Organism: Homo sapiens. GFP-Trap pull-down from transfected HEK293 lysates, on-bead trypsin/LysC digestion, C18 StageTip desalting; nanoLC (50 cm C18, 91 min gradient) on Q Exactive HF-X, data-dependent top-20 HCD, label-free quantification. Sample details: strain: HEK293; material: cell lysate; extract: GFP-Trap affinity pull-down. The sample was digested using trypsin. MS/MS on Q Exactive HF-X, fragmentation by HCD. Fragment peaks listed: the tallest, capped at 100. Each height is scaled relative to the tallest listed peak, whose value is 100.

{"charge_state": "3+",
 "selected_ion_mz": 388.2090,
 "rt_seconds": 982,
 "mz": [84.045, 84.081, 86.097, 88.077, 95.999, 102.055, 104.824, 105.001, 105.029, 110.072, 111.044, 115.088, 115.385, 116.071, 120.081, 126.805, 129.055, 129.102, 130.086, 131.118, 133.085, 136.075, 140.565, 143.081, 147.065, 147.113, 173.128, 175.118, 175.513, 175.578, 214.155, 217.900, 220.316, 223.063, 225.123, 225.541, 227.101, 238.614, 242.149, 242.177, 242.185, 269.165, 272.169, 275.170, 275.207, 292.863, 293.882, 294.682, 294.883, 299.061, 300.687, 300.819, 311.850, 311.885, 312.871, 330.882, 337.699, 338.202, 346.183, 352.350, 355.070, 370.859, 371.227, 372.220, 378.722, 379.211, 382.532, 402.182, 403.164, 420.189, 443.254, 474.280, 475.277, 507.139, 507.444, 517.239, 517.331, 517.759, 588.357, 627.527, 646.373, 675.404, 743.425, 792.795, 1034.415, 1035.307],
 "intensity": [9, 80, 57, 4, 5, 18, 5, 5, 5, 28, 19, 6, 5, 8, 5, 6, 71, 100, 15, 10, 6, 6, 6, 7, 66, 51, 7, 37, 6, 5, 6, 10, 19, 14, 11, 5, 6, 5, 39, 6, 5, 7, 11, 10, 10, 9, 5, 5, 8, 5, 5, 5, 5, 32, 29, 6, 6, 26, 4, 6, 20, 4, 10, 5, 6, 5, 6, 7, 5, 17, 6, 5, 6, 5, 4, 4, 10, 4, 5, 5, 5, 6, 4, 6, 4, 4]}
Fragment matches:
- 147.113: y1
- 275.207: y2
- 517.331: y4
- 646.373: y5
- 743.425: y6
- 372.220: y6++
- 517.759: y9++
- 420.189: b4
- 517.239: b5
- 129.102: y1-H2O
- 130.086: y1-NH3
- 402.182: b4-H2O
- 403.164: b4-NH3
- 382.532: p-NH3+++
- 84.045: imm. E-H2O
- 84.081: imm. K-NH3
- 86.097: imm. L/I
- 102.055: imm. E
Potential peptides:
  KCSTPEEIKK, almost certain
Modifications: none; Molecular formula: C49H87N13O17S; Theoretical neutral mass: 1161.6064 Da; Precursor error: -1.0 ppm; Backbone bonds with an ion: 6 of 9